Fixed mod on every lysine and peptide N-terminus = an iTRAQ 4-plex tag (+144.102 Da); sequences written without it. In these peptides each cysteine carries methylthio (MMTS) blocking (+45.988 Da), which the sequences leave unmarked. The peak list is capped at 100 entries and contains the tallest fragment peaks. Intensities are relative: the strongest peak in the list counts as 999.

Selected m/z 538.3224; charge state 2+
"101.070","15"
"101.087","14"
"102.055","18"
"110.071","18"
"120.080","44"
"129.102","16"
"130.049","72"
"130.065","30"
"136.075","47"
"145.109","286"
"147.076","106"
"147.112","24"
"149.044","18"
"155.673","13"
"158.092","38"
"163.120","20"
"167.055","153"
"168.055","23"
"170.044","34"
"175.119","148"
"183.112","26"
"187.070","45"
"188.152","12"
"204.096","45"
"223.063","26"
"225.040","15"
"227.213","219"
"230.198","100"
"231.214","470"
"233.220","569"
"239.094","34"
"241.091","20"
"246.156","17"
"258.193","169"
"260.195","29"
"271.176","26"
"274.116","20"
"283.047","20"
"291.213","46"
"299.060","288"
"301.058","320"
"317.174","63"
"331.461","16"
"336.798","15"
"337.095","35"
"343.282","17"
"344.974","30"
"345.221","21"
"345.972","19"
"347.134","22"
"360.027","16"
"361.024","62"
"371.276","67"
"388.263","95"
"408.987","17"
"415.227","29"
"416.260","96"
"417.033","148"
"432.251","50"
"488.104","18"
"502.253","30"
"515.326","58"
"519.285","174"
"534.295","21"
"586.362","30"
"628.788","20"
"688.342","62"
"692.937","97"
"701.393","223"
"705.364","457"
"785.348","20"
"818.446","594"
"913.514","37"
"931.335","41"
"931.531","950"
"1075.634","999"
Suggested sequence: LIWSSGIR
Estimated probability: 0.99
Modifications: only the fixed ones
Precursor error: -0.5 ppm
Explained intensity: 39%
Bonds covered: 6 of 7
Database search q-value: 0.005
Residues the ladder does not order: G6-I7
Assigned peaks: 175.119 = y1, 345.221 = y3, 432.251 = y4, 519.285 = y5, 705.364 = y6, 818.446 = y7, 258.193 = b1, 371.276 = b2, 158.092 = y1-NH3, 271.176 = y2-NH3, 415.227 = y4-NH3, 502.253 = y5-NH3, 688.342 = y6-NH3, 230.198 = a1, 343.282 = a2, 1075.634 = p, 145.109 = cleaved tag

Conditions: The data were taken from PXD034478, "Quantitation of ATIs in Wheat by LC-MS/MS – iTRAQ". The study covers Triticum aestivum and Triticum turgidum subsp. durum. enzyme=trypsin. MS instrument: Q Exactive HF.